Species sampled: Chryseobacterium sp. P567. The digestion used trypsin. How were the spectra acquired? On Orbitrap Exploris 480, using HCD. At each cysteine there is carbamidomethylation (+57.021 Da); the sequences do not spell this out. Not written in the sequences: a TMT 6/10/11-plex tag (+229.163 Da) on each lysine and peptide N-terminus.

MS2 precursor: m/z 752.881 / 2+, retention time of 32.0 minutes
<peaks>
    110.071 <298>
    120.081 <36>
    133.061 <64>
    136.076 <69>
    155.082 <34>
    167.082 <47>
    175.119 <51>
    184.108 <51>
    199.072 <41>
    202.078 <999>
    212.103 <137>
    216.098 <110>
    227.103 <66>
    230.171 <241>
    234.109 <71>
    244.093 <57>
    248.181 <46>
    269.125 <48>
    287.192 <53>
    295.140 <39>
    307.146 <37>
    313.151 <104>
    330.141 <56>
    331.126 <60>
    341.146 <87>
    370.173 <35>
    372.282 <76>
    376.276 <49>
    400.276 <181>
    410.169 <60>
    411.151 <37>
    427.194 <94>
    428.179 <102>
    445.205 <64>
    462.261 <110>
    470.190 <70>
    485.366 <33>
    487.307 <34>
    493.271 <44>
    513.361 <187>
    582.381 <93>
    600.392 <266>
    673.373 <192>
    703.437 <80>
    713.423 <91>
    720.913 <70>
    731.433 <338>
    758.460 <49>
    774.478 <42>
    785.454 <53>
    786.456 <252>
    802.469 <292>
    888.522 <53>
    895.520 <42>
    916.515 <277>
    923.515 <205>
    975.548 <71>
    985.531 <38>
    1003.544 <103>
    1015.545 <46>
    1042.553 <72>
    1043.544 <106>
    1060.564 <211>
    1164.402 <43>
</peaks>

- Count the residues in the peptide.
  Residue count: 13.

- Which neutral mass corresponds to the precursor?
  It comes to 1503.747 Da, via (m/z − 1.00728) × 2.

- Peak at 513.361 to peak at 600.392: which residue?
  Spacing 87.031 -> serine (S), residue mass 87.032.

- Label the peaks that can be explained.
  b5 = 731.433 | b6 = 802.469 | b7 = 916.515 | b4 = 600.392 | cleaved tag = 230.171 | b9 = 1060.564 | b3 = 513.361 | b2 = 400.276 | int(PN) = 212.103 | y2-H2O = 216.098 | b9-NH3 = 1043.544 | int(PNT) = 313.151 | b8 = 1003.544 | y4-NH3 = 428.179 | y4-H2O = 427.194 | b4-H2O = 582.381 | b5-H2O = 713.423 | a5 = 703.437 | a2 = 372.282 | b9-H2O = 1042.553 | y2 = 234.109 | a8 = 975.548 | y4 = 445.205 | y1 = 133.061 | y3-NH3 = 331.126 | y3-H2O = 330.141 | b1 = 287.192 | a7 = 888.522 | int(PN-CO) = 184.108 | int(GPN) = 269.125 | a6 = 774.478 | int(PNT-H2O) = 295.140 | b8-H2O = 985.531 | int(GPNT) = 370.173 | int(GP) = 155.082 | a3 = 485.366

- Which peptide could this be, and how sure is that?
  GILSMANSGPNTN (confidence 99%)

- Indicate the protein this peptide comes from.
  peptidylprolyl isomerase (AOB46_10430, A0A0N0IW68, Chryseobacterium indologenes), residues 132 to 144 (other genes whose proteins hold it: 2).